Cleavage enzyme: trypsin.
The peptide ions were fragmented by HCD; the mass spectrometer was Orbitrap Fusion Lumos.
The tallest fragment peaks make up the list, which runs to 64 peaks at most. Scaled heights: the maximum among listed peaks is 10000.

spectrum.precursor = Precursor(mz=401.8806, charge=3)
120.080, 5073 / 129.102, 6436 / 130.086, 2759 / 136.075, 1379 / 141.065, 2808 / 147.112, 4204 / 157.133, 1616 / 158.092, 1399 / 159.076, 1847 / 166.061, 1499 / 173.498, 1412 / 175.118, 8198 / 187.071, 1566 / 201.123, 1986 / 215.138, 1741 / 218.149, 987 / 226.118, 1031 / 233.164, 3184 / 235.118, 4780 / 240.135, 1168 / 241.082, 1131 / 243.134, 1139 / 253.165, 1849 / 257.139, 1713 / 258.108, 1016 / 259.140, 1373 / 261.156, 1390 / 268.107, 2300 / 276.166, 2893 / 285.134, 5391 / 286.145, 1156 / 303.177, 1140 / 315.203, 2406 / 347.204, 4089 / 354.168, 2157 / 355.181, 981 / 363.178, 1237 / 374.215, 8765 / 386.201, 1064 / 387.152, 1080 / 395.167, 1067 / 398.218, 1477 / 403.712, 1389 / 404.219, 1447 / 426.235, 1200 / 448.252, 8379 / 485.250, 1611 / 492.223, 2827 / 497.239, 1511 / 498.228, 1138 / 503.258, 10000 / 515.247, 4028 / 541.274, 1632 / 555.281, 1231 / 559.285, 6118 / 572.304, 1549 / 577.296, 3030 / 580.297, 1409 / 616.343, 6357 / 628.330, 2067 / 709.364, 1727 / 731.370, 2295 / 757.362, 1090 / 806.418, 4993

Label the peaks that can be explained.
immonium F 120.080, y1-18 129.102, y1-17 130.086, y1 147.112, y2-17 201.123, y2 218.149, a2 233.164, b2 261.156, y3 315.203, y6^2 355.181, internal PHQ 363.178, internal HQE 395.167, b3 398.218, y7^2 403.712, y4-18 426.235, internal PHQE 492.223, y5-17 555.281, y5 572.304, y6 709.364, y7 806.418

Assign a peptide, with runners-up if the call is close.
LFHPHQEPAK
Estimated confidence: 99%
Not ruled out: -

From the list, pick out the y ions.
y1, y2, y3, y5, y6 and y7.

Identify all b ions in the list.
b2 and b3.

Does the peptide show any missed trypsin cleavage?
No missed sites.